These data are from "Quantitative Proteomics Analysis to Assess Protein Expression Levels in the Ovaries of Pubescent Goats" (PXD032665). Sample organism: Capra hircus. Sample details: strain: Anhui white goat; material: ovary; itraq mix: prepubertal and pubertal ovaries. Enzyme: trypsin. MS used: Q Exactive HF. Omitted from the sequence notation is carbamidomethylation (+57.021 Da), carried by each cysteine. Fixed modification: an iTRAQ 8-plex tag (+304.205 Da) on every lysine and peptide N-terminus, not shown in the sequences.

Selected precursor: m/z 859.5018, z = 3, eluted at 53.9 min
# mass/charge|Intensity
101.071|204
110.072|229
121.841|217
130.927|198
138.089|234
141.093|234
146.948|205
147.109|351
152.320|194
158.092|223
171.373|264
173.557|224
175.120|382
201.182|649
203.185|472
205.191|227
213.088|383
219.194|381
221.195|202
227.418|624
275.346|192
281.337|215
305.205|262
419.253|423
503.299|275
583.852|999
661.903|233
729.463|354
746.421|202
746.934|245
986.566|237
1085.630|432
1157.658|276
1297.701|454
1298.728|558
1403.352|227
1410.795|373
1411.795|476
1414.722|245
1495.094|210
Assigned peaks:
  101.071 Q immonium
  158.092 y(1)-17
  175.120 y(1)
  419.253 b(1)
  503.299 y(4)
  583.852 b(5)^2
  729.463 y(6)
  746.421 b(8)^2
  986.566 y(8)
  1085.630 y(9)
  1297.701 y(11)
  1410.795 y(12)
  1411.795 y(12) isotope
Call: NSLKDLPDVQELITQVR
Confidence: secure, 99%
Mods: only the fixed ones | Formula: C99[13C]14H194N30[15N]2O35 | Theoretical neutral mass: 2575.4795 Da | Precursor error: +1.6 ppm | Share of listed intensity explained: 39% | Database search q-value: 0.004 | Neutral mass: 2575.484 Da | Order not fixed by the main ion series: S2-D5, P7-D8, Q10-E11, T14-V16